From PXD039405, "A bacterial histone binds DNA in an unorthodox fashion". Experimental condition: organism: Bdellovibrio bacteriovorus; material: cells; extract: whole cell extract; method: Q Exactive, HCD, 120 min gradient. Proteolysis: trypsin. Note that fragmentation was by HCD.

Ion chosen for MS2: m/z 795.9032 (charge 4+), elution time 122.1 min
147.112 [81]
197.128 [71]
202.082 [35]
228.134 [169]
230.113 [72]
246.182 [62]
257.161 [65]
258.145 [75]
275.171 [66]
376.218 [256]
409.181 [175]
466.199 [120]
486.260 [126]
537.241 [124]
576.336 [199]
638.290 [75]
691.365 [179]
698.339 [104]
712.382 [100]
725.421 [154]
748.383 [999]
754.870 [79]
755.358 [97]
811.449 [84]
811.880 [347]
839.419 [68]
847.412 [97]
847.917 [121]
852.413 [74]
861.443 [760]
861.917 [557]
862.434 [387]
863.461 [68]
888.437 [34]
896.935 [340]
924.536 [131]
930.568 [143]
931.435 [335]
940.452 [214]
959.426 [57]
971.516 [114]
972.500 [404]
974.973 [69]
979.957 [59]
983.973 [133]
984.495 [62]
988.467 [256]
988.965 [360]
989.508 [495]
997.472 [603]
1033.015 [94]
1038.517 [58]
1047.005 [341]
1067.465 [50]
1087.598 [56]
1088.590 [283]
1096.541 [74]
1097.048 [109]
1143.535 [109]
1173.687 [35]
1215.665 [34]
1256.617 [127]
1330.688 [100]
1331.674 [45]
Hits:
- DGVHGATFSSLALHDNVASNVVQIGDSITQK, 0.99
Modified residues: none | Elemental formula: C136H218N40O48 | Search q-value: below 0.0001 | Protein match: Phosphoribosylformylglycinamidine synthase subunit PurL (purL, Q6MIZ0) | Location: 462-492 | Organism: Bdellovibrio bacteriovorus | Measured neutral mass: 3179.584 Da | Residues the ladder does not order: D1-H4, F8-S10, L11-A12, H14-D15, V17-A18, Q23-I24, S27-I28
Fragment ions: 748.383 (y7), 997.472 (b20++), 989.508 (y9), 972.500 (y9-NH3), 988.965 (b20-NH3++), 811.880 (b16++), 1047.005 (b21++), 896.935 (b18++), 931.435 (b19-H2O++), 1088.590 (y10), 988.467 (b20-H2O++), 376.218 (y3), 940.452 (b19++), 576.336 (y5), 691.365 (y6), 409.181 (b4), 228.134 (internal VQ), 1256.617 (b13), 486.260 (y9-H2O++), 537.241 (b6), 466.199 (b5), 971.516 (y9-H2O), 1143.535 (b12), 1097.048 (b22++ M+1), 698.339 (b21+++), 147.112 (y1), 754.870 (b15++), 258.145 (y2-NH3), 638.290 (b7), 1096.541 (b22++), 852.413 (b17-H2O++), 230.113 (internal TQ), 275.171 (y2), 257.161 (y2-H2O), 959.426 (b10), 202.082 (internal SN), 888.437 (b18-NH3++)